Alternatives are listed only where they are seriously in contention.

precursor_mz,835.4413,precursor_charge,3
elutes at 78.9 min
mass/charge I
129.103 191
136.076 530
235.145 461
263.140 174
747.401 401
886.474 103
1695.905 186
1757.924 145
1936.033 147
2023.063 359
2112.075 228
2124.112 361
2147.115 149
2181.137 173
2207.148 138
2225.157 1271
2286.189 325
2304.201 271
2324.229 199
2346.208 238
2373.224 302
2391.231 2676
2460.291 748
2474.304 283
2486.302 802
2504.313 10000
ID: YVTTSTRTYSLGSALRPSTSRSL - 60%
Fragment assignments: parent+ = 2504.313 | y21-NH3+ = 2225.157 | immonium Y = 136.076 | a2+ = 235.145 | y7+ = 747.401 | y20-NH3+ = 2124.112 | y19-NH3+ = 2023.063 | b21+ = 2286.189 | b22+ = 2373.224 | b20-H2O+ = 2112.075 | y22-NH3+ = 2324.229 | y16+ = 1695.905 | b2+ = 263.140 | y18-NH3+ = 1936.033 | b16+ = 1757.924 | y8-NH3+ = 886.474

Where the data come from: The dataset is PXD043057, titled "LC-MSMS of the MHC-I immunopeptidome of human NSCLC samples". Organism: Homo sapiens. Experimental condition: material: lung tumor tissue; clinical group: non-small cell lung carcinoma; extract: MHC class I immunoprecipitation (W6/32), eluted peptides. The peptides were not produced by a protease digestion step. MS/MS acquired on orbitrap.